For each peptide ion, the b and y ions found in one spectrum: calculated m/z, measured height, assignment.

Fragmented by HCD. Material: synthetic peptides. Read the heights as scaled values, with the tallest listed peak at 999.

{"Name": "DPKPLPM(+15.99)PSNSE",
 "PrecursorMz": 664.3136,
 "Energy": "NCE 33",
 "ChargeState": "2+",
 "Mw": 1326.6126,
 "peak_mz": [148.060, 213.087, 235.092, 324.689, 341.182, 349.135, 398.207, 436.167, 438.235, 490.250, 533.220, 551.319, 590.787, 606.800, 648.372, 680.256, 777.308, 795.407, 890.392, 979.492, 987.445, 1093.535, 1115.540],
 "RelativeIntensity": [260, 290, 599, 180, 370, 160, 180, 50, 90, 30, 999, 719, 20, 50, 30, 30, 320, 390, 10, 60, 80, 30, 20],
 "assignment": ["y1", "b2", "y2", "b6(2+)", "b3", "y3", "b7(2+)", "y4", "b4", "b9(2+)", "y5", "b5", "b11(2+)", "y11(2+)", "b6", "y6", "y7", "b7", "y8", "b9", "y9", "b10", "y10"]}

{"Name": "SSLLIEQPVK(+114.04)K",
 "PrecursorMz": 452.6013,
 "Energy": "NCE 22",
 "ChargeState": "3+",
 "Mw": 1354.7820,
 "peak_mz": [147.113, 175.071, 288.155, 293.190, 357.219, 389.251, 401.239, 421.740, 478.282, 488.319, 514.324, 534.824, 585.372, 591.366, 643.366, 713.430, 842.473, 955.557],
 "RelativeIntensity": [70, 160, 180, 310, 30, 100, 260, 90, 280, 70, 140, 310, 999, 230, 90, 90, 160, 40],
 "assignment": ["y1", "b2", "b3", "y4(2+)", "y5(2+)", "y2", "b4", "y6(2+)", "y7(2+)", "y3", "b5", "y8(2+)", "y4", "y9(2+)", "b6", "y5", "y6", "y7"]}

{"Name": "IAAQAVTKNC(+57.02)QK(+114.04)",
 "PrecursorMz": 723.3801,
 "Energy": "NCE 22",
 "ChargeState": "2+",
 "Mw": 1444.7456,
 "peak_mz": [185.128, 256.166, 261.156, 384.224, 389.214, 455.261, 531.772, 549.245, 554.330, 595.801, 631.320, 655.377, 663.288, 666.838, 783.472, 791.383, 892.431, 897.515, 991.499, 1057.546, 1062.536, 1185.604, 1190.595],
 "RelativeIntensity": [130, 100, 589, 290, 140, 320, 40, 140, 390, 240, 749, 120, 230, 400, 150, 340, 999, 90, 689, 150, 589, 490, 70],
 "assignment": ["b2", "b3", "y1", "b4", "y2", "b5", "y8(2+)", "y3", "b6", "y9(2+)", "y10(2+)", "b7", "y4", "y11(2+)", "b8", "y5", "y6", "b9", "y7", "b10", "y8", "b11", "y9"]}

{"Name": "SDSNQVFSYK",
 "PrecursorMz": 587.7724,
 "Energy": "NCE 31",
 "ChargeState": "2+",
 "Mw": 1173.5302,
 "peak_mz": [147.113, 203.066, 290.098, 310.176, 397.208, 404.141, 443.227, 486.743, 532.200, 544.277, 631.268, 643.345, 771.404, 885.446, 972.479, 1087.505],
 "RelativeIntensity": [310, 659, 110, 330, 729, 90, 20, 30, 110, 999, 50, 649, 360, 300, 579, 50],
 "assignment": ["y1", "b2", "b3", "y2", "y3", "b4", "y7(2+)", "y8(2+)", "b5", "y4", "b6", "y5", "y6", "y7", "y8", "y9"]}

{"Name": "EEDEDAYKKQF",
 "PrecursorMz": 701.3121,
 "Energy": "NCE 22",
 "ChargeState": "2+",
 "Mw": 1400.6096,
 "peak_mz": [166.086, 259.092, 294.145, 374.119, 422.240, 450.235, 503.162, 514.756, 550.335, 554.743, 572.269, 618.189, 618.773, 636.791, 689.226, 713.398, 784.435, 852.289, 899.462, 980.384, 1028.505, 1108.479, 1143.532],
 "RelativeIntensity": [20, 160, 210, 100, 280, 40, 80, 270, 220, 40, 519, 170, 999, 250, 120, 230, 320, 140, 260, 60, 170, 440, 210],
 "assignment": ["y1", "b2", "y2", "b3", "y3", "y7(2+)", "b4", "y8(2+)", "y4", "b9(2+)", "y9(2+)", "b5", "b10(2+)", "y10(2+)", "b6", "y5", "y6", "b7", "y7", "b8", "y8", "b9", "y9"]}

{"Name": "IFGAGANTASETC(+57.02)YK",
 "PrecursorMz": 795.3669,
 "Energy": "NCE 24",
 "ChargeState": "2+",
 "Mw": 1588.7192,
 "peak_mz": [147.113, 261.160, 310.176, 318.181, 389.218, 446.240, 470.207, 517.277, 537.232, 571.254, 572.751, 601.261, 631.320, 636.780, 665.291, 700.297, 732.367, 738.825, 787.329, 803.405, 858.366, 890.437, 959.414, 1019.479, 1073.457, 1120.527, 1144.494, 1201.515, 1272.552, 1280.558, 1329.574, 1443.621, 1476.642],
 "RelativeIntensity": [70, 480, 100, 549, 240, 80, 140, 200, 10, 230, 20, 50, 90, 90, 769, 140, 70, 779, 559, 80, 500, 10, 450, 30, 789, 20, 290, 929, 210, 20, 999, 20, 60],
 "assignment": ["y1", "b2", "y2", "b3", "b4", "b5", "y3", "b6", "y9(2+)", "y4", "y10(2+)", "y11(2+)", "b7", "y12(2+)", "y13(2+)", "y5", "b8", "y14(2+)", "y6", "b9", "y7", "b10", "y8", "b11", "y9", "b12", "y10", "y11", "y12", "b13", "y13", "b14", "y14"]}

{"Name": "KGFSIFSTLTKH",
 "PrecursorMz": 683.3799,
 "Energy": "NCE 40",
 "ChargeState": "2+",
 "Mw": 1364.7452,
 "peak_mz": [156.077, 186.124, 284.172, 333.192, 385.219, 420.224, 533.308, 599.351, 680.377, 686.383, 833.452, 868.456, 981.540],
 "RelativeIntensity": [999, 40, 60, 50, 60, 30, 40, 20, 20, 20, 40, 20, 10],
 "assignment": ["y1", "b2", "y2", "b3", "y3", "b4", "b5", "y5", "b6", "y6", "y7", "b8", "b9"]}

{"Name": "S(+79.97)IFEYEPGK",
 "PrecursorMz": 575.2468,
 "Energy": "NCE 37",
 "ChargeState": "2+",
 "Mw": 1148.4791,
 "peak_mz": [147.113, 204.134, 281.090, 301.187, 428.158, 430.230, 593.293, 722.336, 869.404],
 "RelativeIntensity": [240, 150, 30, 999, 30, 50, 160, 170, 180],
 "assignment": ["y1", "y2", "b2", "y3", "b3", "y4", "y5", "y6", "y7"]}

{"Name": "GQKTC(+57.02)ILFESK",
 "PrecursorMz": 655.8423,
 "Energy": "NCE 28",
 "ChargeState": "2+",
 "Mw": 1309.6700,
 "peak_mz": [147.113, 186.087, 234.145, 314.182, 363.187, 415.230, 510.256, 563.302, 575.261, 623.340, 627.332, 688.345, 736.424, 801.429, 896.455, 948.497, 997.502, 1077.540, 1125.597, 1164.572],
 "RelativeIntensity": [100, 270, 559, 90, 160, 150, 300, 779, 60, 230, 40, 90, 110, 160, 400, 100, 999, 170, 470, 60],
 "assignment": ["y1", "b2", "y2", "b3", "y3", "b4", "y4", "y9(2+)", "b5", "y5", "y10(2+)", "b6", "y6", "b7", "y7", "b8", "y8", "b9", "y9", "b10"]}

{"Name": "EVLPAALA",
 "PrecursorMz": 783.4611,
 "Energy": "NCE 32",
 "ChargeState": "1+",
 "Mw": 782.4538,
 "peak_mz": [203.139, 229.118, 274.176, 342.202, 345.213, 439.255, 442.266, 510.292, 555.350, 581.329, 694.413],
 "RelativeIntensity": [57, 261, 102, 125, 34, 57, 999, 57, 102, 352, 23],
 "assignment": ["y2", "b2", "y3", "b3", "y4", "b4", "y5", "b5", "y6", "b6", "b7"]}

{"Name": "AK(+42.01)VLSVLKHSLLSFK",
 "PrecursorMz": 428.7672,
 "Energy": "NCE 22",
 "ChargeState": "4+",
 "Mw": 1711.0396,
 "peak_mz": [147.113, 171.113, 242.150, 247.652, 294.181, 340.218, 341.218, 347.710, 358.222, 369.229, 381.213, 391.245, 406.924, 416.240, 420.255, 444.618, 454.302, 457.950, 480.287, 490.973, 494.297, 509.824, 536.829, 541.334, 547.675, 553.340, 586.364, 607.381, 609.882, 629.880, 640.403, 686.422, 694.413, 709.940, 831.472],
 "RelativeIntensity": [70, 20, 460, 60, 50, 50, 180, 70, 100, 60, 280, 30, 140, 100, 140, 50, 110, 150, 170, 999, 699, 80, 440, 140, 549, 270, 190, 60, 80, 869, 20, 230, 70, 20, 130],
 "assignment": ["y1", "b3(2+)", "b2", "y4(2+)", "y2", "b9(3+)", "b3", "y6(2+)", "y9(3+)", "b10(3+)", "y3", "y10(3+)", "b11(3+)", "y7(2+)", "y11(3+)", "b12(3+)", "b4", "y12(3+)", "y8(2+)", "y13(3+)", "y4", "b9(2+)", "y9(2+)", "b5", "y14(3+)", "b10(2+)", "y10(2+)", "y5", "b11(2+)", "y11(2+)", "b6", "y12(2+)", "y6", "b13(2+)", "y7"]}